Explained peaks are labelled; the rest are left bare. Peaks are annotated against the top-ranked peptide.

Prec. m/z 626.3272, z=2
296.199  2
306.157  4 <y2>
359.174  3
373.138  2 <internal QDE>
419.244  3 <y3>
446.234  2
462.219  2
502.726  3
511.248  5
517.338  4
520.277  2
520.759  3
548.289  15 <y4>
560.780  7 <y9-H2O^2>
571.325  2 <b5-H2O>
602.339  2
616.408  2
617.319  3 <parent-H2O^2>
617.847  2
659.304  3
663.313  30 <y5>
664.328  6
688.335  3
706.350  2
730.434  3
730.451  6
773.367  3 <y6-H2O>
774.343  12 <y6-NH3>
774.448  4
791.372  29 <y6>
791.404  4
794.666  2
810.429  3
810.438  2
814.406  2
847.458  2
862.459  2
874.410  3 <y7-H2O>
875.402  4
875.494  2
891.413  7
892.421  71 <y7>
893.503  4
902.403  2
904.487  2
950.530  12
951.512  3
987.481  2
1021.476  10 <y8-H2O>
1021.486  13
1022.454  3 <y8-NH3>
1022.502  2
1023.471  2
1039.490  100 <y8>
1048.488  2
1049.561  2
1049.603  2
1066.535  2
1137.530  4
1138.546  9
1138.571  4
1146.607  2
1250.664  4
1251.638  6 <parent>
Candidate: LVFTQDELMR
How sure: secure, 99%
Chemical formula: C55H90N14O17S | Theoretical neutral mass: 1250.6329 Da | Mass error: +5.5 ppm | Backbone bonds with an ion: 7 of 9 | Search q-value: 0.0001 | Order taken from the database: L1-V2, M9-R10

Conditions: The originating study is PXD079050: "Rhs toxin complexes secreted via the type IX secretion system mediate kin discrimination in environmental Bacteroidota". The sample was obtained from Chryseobacterium nematophagum. Sample details: material: culture supernatant (secreted proteins); genotype: wild type; time: overnight culture; extract: TCA precipitation. The digesting enzyme was trypsin. Instrument | timsTOF HT.